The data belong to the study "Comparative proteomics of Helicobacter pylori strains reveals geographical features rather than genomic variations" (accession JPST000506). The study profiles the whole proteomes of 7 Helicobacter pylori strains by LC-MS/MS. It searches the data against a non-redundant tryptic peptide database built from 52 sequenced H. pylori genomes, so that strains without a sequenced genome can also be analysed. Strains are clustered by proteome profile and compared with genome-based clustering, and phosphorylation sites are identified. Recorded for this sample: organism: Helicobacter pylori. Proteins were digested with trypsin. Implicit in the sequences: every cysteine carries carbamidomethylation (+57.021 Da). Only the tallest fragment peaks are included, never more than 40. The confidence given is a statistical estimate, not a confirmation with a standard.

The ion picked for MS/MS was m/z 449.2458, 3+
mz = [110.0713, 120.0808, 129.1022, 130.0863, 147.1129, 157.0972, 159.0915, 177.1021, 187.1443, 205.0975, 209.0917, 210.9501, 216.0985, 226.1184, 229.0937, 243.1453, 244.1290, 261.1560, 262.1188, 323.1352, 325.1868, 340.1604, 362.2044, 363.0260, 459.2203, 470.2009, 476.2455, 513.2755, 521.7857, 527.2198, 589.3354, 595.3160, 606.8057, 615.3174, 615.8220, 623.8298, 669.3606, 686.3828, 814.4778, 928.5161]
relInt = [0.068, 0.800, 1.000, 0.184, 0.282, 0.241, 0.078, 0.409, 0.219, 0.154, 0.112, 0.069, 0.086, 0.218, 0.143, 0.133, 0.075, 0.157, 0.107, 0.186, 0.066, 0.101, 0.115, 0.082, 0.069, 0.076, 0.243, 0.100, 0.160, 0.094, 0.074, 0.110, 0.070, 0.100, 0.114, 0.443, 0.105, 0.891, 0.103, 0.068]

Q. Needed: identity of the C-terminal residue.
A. Lysine (K).

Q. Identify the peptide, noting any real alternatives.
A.
1. VGFNNKPINTNK, 99%

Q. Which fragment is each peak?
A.
ion	m/z
immonium F	120.0808
a2	129.1022
y1-17	130.0863
y1	147.1129
b2	157.0972
internal-GF-28	177.1021
internal-GF	205.0975
internal-NT	216.0985
internal-NN	229.0937
y2-18	243.1453
y2-17	244.1290
y2	261.1560
internal-FN	262.1188
internal-PIN	325.1868
y3	362.2044
y4-17	459.2203
y4	476.2455
y9-17^2+	513.2755
y9^2+	521.7857
y5	589.3354
y10^2+	595.3160
y11-17^2+	615.3174
y11-17^2+ 13C	615.8220
y11^2+	623.8298
y6-17	669.3606
y6	686.3828
y7	814.4778
y8	928.5161